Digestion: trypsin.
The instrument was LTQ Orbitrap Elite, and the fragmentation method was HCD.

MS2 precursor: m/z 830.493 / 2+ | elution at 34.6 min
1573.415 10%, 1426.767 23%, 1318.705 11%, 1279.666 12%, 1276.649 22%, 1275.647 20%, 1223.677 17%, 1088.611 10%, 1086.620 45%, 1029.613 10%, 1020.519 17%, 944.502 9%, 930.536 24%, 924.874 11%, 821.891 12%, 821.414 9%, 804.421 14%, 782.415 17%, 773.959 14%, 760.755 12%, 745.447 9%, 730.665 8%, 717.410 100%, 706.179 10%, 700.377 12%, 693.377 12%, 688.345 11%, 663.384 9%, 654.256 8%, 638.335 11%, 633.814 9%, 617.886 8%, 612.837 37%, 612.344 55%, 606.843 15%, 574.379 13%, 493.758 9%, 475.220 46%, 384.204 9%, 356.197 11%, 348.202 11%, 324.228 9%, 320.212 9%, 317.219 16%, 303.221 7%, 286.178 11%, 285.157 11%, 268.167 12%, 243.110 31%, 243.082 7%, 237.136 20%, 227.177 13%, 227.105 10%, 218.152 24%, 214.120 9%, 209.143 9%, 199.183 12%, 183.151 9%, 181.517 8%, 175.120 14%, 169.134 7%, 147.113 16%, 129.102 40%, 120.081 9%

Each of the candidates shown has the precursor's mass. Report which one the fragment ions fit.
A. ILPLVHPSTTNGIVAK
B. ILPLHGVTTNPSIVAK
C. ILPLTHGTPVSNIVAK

B, namely ILPLHGVTTNPSIVAK. Count the b and y ions that match: 9 for A, 13 for B and 11 for C.

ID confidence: 0.99
Marked peaks:
147.113  y(1)+
218.152  y(2)+
317.219  y(3)+
930.536  y(9)+
1029.613  y(10)+
1086.620  y(11)+
1223.677  y(12)+
612.344  y(12)++
717.410  y(14)++
773.959  y(15)++
227.177  b(2)+
324.228  b(3)+
574.379  b(5)+
129.102  y(1)-H2O+
606.843  b(12)-H2O++
663.384  b(13)-H2O++
199.183  a(2)+
348.202  PLH internal